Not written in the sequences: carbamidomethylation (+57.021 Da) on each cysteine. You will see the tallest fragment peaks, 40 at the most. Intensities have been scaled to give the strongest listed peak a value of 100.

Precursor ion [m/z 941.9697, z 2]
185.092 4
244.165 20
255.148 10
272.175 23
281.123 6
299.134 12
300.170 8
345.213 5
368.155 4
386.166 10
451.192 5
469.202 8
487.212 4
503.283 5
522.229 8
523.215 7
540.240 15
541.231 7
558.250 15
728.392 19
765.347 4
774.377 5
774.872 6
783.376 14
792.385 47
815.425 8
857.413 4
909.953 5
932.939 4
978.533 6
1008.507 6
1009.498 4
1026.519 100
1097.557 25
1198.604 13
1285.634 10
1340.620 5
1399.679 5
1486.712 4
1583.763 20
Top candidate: WLPSNSTAPNSPGASATPK
Probability correct: 99%
Next best: none in contention
Theoretical neutral mass: 1881.9221 Da | Explained intensity: 80% | Protein: LEM domain-containing protein 2 (A0A7M7Q3L1) | Protein positions: 679-697 | Organism: Nasonia vitripennis
Peak identities: 185.092 = internal PS | 244.165 = y2+ | 272.175 = a2+ | 281.123 = internal PSN-H2O | 299.134 = internal PSN | 300.170 = b2+ | 345.213 = y3+ | 386.166 = internal PSNS | 487.212 = internal PSNST | 503.283 = y5+ | 558.250 = internal PSNSTA | 728.392 = y8+ | 783.376 = y17-H2O++ | 792.385 = y17++ | 815.425 = y9+ | 857.413 = b8+ | 1008.507 = y11-H2O+ | 1009.498 = y11-NH3+ | 1026.519 = y11+ | 1097.557 = y12+ | 1198.604 = y13+ | 1285.634 = y14+ | 1399.679 = y15+ | 1486.712 = y16+ | 1583.763 = y17+

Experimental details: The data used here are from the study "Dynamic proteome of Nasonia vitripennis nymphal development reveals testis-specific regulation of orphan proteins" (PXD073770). The sample was taken from Nasonia vitripennis. The proteins underwent trypsin digestion. Tandem mass spectra were obtained on Q Exactive HF.